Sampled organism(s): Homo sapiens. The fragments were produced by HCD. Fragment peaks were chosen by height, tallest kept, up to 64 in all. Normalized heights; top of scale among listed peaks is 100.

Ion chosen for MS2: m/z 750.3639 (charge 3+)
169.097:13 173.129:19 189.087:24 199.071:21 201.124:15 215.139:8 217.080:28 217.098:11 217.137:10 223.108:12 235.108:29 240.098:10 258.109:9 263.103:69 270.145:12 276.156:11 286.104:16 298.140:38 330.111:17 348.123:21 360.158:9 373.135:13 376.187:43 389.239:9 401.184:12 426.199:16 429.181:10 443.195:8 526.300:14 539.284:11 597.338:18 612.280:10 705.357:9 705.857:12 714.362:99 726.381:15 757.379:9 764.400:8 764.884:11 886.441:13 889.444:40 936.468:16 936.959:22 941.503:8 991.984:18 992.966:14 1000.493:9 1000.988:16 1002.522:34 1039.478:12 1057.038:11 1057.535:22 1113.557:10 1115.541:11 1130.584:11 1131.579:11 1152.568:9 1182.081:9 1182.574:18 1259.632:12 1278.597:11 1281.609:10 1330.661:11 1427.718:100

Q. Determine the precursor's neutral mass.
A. That works out to 2248.070 Da: (m/z − 1.00728) × 3.

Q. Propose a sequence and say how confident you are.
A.
  FDLMDTVPAEQLYEAHLEK [very high, 99%]

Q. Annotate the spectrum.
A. 169.097 = int PA | 173.129 = int TV-CO | 189.087 = int DT-CO | 199.071 = int DT-H2O | 201.124 = int TV | 217.080 = int DT | 235.108 = a2 | 240.098 = int EQ-H2O | 258.109 = int EQ | 263.103 = b2 | 276.156 = y2 | 298.140 = int PAE | 330.111 = int MDT-H2O | 348.123 = int MDT | 360.158 = int DLM | 376.187 = b3 | 389.239 = y3 | 426.199 = int PAEQ | 526.300 = y4 | 539.284 = int PAEQL | 597.338 = y5 | 705.357 = y12-H2O++ | 705.857 = y12-NH3++ | 714.362 = y12++ | 726.381 = y6 | 889.444 = y7 | 1002.522 = y8 | 1113.557 = y9-NH3 | 1130.584 = y9 | 1131.579 = y9 isotope | 1259.632 = y10 | 1330.661 = y11 | 1427.718 = y12

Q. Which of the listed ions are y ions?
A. y2, y3, y4, y5, y6, y7, y8, y9, y10, y11 and y12.

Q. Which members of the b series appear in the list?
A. b2 and b3.

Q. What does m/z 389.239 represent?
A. m/z 389.239 represents y3, namely the last 3 residues (LEK), charge 1+.